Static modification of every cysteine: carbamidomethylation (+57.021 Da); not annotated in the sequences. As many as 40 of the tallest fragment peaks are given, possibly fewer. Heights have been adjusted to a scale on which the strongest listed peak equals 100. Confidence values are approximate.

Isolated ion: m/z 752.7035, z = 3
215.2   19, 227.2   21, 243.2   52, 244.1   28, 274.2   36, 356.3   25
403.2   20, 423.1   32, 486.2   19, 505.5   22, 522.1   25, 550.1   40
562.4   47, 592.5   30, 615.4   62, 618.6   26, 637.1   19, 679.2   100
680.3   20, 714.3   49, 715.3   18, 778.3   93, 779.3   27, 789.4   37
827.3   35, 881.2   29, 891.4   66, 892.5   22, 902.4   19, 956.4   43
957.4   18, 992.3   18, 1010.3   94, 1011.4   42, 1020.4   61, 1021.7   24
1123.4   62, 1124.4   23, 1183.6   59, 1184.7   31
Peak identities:
789.4: y6
902.4: y7
1183.6: y10
592.5: y10^2+
778.3: b14^2+
1184.7: y10 13C
Assignment: TVGWFTSMYPALISFENHR (60%)
Observed mass: 2255.089 Da

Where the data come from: Sample: Bacillus subtilis subsp. subtilis NCIB 3610 = ATCC 6051 = DSM 10. Experimental condition: strain: NCIB 3610; material: pellicle biofilm cells; time: 32 h. The sample was digested using trypsin. MS2 fragmentation method: HCD. Expect fragment mass errors of up to 0.5 m/z.